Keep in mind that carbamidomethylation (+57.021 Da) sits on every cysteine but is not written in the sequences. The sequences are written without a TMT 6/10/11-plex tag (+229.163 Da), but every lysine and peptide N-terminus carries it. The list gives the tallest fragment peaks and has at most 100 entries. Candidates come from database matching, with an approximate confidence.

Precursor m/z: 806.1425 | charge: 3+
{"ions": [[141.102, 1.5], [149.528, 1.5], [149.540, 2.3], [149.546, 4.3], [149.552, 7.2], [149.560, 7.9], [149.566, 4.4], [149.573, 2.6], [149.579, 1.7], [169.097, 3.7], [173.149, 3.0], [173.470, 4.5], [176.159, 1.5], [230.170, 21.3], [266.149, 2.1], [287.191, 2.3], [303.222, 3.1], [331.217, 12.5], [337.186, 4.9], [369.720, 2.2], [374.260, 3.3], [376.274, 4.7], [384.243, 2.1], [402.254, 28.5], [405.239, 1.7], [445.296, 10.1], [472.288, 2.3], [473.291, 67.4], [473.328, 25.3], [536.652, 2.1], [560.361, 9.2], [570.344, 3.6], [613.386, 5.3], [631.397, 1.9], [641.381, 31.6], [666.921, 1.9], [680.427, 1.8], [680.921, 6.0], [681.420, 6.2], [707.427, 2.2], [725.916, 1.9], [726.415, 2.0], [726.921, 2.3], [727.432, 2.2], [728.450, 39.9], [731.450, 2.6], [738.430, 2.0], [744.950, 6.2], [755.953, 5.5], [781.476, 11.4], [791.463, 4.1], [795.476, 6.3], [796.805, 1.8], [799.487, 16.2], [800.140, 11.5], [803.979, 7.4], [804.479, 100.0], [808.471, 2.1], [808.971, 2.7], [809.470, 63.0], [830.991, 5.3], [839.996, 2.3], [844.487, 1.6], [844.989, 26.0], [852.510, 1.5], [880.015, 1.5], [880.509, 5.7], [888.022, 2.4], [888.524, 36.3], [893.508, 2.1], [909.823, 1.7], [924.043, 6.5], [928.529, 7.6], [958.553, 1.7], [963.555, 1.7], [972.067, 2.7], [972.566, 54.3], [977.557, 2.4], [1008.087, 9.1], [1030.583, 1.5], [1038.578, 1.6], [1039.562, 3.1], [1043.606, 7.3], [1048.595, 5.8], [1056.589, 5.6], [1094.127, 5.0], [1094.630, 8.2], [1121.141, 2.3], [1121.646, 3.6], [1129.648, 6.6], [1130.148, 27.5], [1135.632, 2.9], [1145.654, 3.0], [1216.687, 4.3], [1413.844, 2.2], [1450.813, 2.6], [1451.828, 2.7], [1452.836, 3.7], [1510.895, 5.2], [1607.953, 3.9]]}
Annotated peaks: [(376.274, "y1"), (473.328, "y2"), (560.361, "y3"), (631.397, "y4"), (728.450, "y5"), (799.487, "y6"), (928.529, "y7"), (1056.589, "y8"), (1413.844, "y9"), (707.427, "y9^2"), (1510.895, "y10"), (755.953, "y10^2"), (1607.953, "y11"), (804.479, "y11^2"), (839.996, "y12^2"), (888.524, "y13^2"), (924.043, "y14^2"), (1008.087, "y16^2"), (1043.606, "y17^2"), (331.217, "b1"), (402.254, "b2"), (473.291, "b3"), (570.344, "b4"), (641.381, "b5"), (738.430, "b6"), (809.470, "b7"), (680.921, "b10^2"), (744.950, "b11^2"), (844.989, "b13^2"), (893.508, "b14^2"), (613.386, "y4-H2O"), (781.476, "y6-H2O"), (1038.578, "y8-H2O"), (1039.562, "y8-NH3"), (795.476, "y11-H2O^2"), (830.991, "y12-H2O^2"), (880.015, "y13-NH3^2"), (384.243, "b2-H2O"), (791.463, "b7-H2O"), (303.222, "a1"), (374.260, "a2"), (445.296, "a3"), (800.140, "precursor-H2O^3"), (141.102, "int(AP-CO)"), (169.097, "int(AP)"), (266.149, "int(PAP)"), (337.186, "int(APAP)"), (680.427, "int(PPKQ)"), (880.509, "int(PPKQEA)"), (230.170, "whole tag"), (681.420, "b10^2 isotope")]
First choice: TAAPAPAPPKQEAPASPK (0.99)
PTMs: only the fixed ones
Elemental formula: C101[13C]12H185N24[15N]3O30
Theoretical neutral mass: 2415.4094 Da
Precursor mass error: -1.6 ppm
Bonds covered: 17 of 17
From protein: dihydrolipoyllysine-residue succinyltransferase (CTHT_0048180, G0SAX9)
Protein positions: 154-171
Species: Chaetomium thermophilum
Observed mass: 2415.406 Da
Order not shown by the fragments: none

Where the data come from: Origin (species): Thermochaetoides thermophila. Sample conditions: strain: CGMCC 3.17990; material: mycelium; medium: CCM medium; time: 3 days growth; temperature: 30, 50 and 55 °C mixed in one TMT set; fraction: 9. Protease: trypsin. MS/MS on Q Exactive Plus, fragmentation by HCD.